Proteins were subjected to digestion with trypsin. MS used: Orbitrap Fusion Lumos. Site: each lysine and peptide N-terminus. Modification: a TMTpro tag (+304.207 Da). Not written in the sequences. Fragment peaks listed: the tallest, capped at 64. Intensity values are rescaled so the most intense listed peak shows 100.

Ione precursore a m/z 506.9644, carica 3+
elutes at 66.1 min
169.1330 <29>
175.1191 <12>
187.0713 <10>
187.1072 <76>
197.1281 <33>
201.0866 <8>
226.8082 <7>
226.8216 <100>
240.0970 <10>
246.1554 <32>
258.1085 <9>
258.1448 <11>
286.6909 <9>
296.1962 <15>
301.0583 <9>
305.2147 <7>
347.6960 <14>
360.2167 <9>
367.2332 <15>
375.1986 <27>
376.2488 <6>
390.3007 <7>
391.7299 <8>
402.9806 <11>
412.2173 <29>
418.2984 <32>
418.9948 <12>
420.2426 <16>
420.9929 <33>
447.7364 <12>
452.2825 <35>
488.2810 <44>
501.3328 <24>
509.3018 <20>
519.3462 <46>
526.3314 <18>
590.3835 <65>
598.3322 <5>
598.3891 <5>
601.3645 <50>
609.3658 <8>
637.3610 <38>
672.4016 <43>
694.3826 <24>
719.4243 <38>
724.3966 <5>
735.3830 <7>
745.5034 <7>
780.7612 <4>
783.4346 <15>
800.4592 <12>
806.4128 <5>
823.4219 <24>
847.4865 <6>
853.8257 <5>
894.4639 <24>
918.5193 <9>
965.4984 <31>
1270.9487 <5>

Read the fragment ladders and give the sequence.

Precursor neutral mass is 1517.871 Da (m/z 506.9644, charge state 3+).

From the C-terminus, the y series, with water plus one proton (19.018) as its origin:
y1 175.1191: +156.1013 = R
y2 246.1554: +71.0363 = A
y3 375.1986: +129.0432 = E
y4 488.2810: +113.0824 = L/I
y5 601.3645: +113.0835 = L/I
y6 672.4016: +71.0371 = A
y7 800.4592: +128.0576 = Q
Gap from the last y ion to MH+: 718.42 = an unread stretch

b ions: N-terminus first, starting mass one proton (1.007):
b1 418.2984: +417.2911 = L/I with the terminal +304.21
b2 519.3462: +101.0478 = T
b3 590.3835: +71.0373 = A
b4 719.4243: +129.0408 = E
b5 847.4865: +128.0622 = Q
b6 918.5193: +71.0328 = A

Answer: the peptide is ITAEQALIEAR, with calculated mass 1517.874 Da. Caveat: nothing in these steps tells L from I.

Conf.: 0.99
What each peak is:
590.3835,b3
601.3645,y5
519.3462,b2
488.2810,y4
672.4016,y6
719.4243,b4
418.2984,b1
246.1554,y2
375.1986,y3
501.3328,b2-18
783.4346,y7-17
800.4592,y7
175.1191,y1
918.5193,b6
391.7299,y7-18^2+
305.2147,intact tag
390.3007,a1
847.4865,b5